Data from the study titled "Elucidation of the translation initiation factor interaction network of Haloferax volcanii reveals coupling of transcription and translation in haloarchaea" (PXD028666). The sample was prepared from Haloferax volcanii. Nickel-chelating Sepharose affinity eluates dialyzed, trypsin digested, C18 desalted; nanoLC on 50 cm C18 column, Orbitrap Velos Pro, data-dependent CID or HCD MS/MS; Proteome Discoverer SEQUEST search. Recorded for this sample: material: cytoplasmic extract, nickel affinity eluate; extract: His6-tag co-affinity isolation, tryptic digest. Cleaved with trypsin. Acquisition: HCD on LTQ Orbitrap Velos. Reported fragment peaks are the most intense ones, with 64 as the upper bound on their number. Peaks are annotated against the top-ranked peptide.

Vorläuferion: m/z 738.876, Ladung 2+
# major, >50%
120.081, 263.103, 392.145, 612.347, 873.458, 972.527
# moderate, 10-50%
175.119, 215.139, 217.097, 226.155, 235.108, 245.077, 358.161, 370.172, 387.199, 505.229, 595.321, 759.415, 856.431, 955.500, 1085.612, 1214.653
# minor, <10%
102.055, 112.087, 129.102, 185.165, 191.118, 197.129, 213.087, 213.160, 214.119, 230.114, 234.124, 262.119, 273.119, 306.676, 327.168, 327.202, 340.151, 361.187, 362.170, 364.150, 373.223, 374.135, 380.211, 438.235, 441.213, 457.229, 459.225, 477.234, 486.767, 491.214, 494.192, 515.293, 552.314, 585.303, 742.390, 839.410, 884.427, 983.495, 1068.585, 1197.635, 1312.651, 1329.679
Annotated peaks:
- 263.103: b2
- 392.145: b3
- 612.347: y5
- 873.458: y7
- 972.527: y8
- 120.081: F immonium
- 175.119: y1
- 235.108: a2
- 387.199: y3
- 226.155: int. PK
- 759.415: y6
- 245.077: int. DE
- 370.172: y3-NH3
- 856.431: y7-NH3
- 1085.612: y9
- 358.161: int. DEI
- 505.229: b4
- 955.500: y8-NH3
- 595.321: y5-NH3
- 1214.653: y10
- 214.119: int. VN
- 477.234: a4
- 1329.679: y11
- 364.150: a3
- 102.055: E immonium
- 515.293: y4
- 234.124: int. NF-CO
- 373.223: int. FPK
- 742.390: y6-NH3
- 262.119: int. NF
- 374.135: b3-H2O
- 327.202: int. IVN
- 185.165: int. IV-CO
- 213.160: int. IV
- 380.211: y6++
- 438.235: int. PKPD
- 1197.635: y10-NH3
- 361.187: int. VNF
- 486.767: y8++
- 273.119: y2-NH3
- 457.229: int. DEIV
- 1068.585: y9-NH3
- 112.087: R-NH3 immonium
- 1312.651: y11-NH3
- 340.151: int. DEI-H2O
- 213.087: int. PD
- 585.303: b10-H2O++
Peptide candidates:
#1 FDEIVNFPKPDR (99%)
PTMs: none
Bonds covered: 10 of 11
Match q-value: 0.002
Order taken from the database: P10-D11